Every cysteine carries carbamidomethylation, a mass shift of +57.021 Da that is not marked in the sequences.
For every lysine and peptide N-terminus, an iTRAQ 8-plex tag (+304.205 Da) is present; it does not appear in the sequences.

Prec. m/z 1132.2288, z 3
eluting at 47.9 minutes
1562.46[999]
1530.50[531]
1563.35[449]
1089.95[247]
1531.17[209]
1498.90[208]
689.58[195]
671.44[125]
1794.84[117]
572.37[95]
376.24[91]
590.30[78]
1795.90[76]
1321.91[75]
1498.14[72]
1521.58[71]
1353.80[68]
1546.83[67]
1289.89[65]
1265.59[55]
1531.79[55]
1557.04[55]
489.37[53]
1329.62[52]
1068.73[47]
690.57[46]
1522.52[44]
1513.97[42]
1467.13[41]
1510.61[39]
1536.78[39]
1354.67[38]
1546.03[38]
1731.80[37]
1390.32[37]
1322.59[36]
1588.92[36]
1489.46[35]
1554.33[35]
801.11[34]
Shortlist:
- ALTVPELTQQM[Oxidation]FDSKNMM[Oxidation]AACDPR [40%]
- ALTVPELTQQM[Oxidation]FDSKNM[Oxidation]MAACDPR [40%]
- ALTVPELTQQMFDSKNM[Oxidation]M[Oxidation]AACDPR [10%]
Precursor neutral mass: 3393.665 Da
Fragment assignments, taking the likeliest candidate:
b22++ 1562.46
b4 689.58
b4-H2O or y6-H2O 671.44
b13 1794.84
b3-H2O 572.37
b1 376.24
b3 590.30
b13 isotope 1795.90
b2 489.37
b4 isotope 690.57
y10 1513.97
y23++ 1510.61
y11++ 801.11

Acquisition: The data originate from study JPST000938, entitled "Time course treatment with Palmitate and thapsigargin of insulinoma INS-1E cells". Biological source: Rattus rattus. The sample: material: INS-1E insulinoma cells; strain: INS-1E. The peptides come from proteins digested with trypsin. Acquisition: CID on LTQ Orbitrap Velos. MS2 resolution: low (0.5 m/z tolerance).